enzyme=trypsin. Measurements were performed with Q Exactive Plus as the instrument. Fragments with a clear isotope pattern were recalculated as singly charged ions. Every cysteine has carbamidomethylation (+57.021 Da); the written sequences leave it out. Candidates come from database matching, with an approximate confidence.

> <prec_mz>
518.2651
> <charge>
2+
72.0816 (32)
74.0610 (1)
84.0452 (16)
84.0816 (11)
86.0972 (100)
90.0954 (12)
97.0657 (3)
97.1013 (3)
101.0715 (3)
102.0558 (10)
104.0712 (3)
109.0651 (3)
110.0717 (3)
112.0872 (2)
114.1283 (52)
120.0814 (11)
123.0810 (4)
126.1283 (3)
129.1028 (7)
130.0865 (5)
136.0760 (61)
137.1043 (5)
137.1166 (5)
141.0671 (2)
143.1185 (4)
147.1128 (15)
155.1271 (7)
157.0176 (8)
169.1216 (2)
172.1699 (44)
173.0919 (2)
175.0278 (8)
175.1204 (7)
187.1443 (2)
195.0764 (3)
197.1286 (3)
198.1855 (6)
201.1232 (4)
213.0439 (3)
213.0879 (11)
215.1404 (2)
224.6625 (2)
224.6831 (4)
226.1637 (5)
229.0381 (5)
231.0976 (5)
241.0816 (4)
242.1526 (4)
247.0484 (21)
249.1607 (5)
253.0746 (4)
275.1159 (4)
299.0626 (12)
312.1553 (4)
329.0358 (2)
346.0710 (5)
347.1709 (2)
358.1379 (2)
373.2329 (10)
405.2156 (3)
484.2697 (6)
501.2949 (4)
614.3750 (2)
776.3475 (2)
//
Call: EEYLQFAK[+8.0142]
Chance of being right: 0.70
Observed mass: 1034.516 Da
Explained peaks: Imm-L/I (86.10), Imm-Y (136.08), Imm-E-H2O (84.05), Imm-F (120.08), y3 (373.23), a1 (102.06), y1 (155.13), y4-NH3 (484.27), y1-H2O (137.12), y2 (226.16), a2 (231.10), b2-H2O (241.08), y4 (501.29), Imm-Q (101.07), int YLQ (405.22), y5 (614.38), int QFA (347.17)